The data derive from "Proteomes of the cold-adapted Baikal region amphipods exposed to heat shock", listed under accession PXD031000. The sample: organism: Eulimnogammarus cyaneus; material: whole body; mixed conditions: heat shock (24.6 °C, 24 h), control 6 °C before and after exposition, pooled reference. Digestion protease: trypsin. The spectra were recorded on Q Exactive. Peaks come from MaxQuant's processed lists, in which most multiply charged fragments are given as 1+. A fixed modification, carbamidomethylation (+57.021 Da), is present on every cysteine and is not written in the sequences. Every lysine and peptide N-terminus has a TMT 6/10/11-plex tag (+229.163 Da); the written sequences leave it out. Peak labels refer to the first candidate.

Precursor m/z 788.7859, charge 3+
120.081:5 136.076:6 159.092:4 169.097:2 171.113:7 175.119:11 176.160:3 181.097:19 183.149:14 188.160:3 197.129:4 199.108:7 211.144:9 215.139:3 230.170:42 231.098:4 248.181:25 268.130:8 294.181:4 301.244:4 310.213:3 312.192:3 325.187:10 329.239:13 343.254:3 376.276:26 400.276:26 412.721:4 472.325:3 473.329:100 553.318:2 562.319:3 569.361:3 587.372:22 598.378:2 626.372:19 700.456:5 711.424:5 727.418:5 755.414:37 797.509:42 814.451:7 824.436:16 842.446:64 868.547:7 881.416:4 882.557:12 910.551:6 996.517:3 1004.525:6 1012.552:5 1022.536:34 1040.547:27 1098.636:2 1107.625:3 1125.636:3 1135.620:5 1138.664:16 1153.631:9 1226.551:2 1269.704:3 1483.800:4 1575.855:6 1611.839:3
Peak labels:
* 376.276 = y1 +K
* 473.329 = y2 +P
* 587.372 = y3 +N
* 700.456 = y4 +L
* 797.509 = y5 +P
* 868.547 = y6 +A
* 1098.636 = y8 +TE
* 329.239 = b1 +V
* 400.276 = b2 +A
* 626.372 = b4 +PE
* 755.414 = b5 +E
* 842.446 = b6 +S
* 1040.547 = b8 +PT
* 1153.631 = b9 +L
* 569.361 = y3-18
* 824.436 = b6-18
* 1022.536 = b8-18
* 1135.620 = b9-18
* 301.244 = a1
* 598.378 = a4
* 727.418 = a5
* 814.451 = a6
* 1012.552 = a8
* 1125.636 = a9
* 169.097 = AP internal
* 171.113 = PT-28 internal
* 181.097 = PT-18 internal
* 183.149 = PL-28 internal
* 197.129 = TL-18 internal
* 199.108 = PT internal
* 211.144 = PL internal
* 215.139 = TL internal
* 231.098 = TE internal
* 294.181 = PTL-18 internal
* 312.192 = PTL internal
* 325.187 = PLN internal
* 230.170 = cleaved tag
Top hit: VAPEESPTLLTEAPLNPK (very strong)
Formula: C101[13C]8H180N22[15N]2O33 | Theoretical neutral mass: 2363.3354 Da | Mass error: +0.2 ppm | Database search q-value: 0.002 | Residues the ladder does not order: P3-E4, P7-T8, T11-E12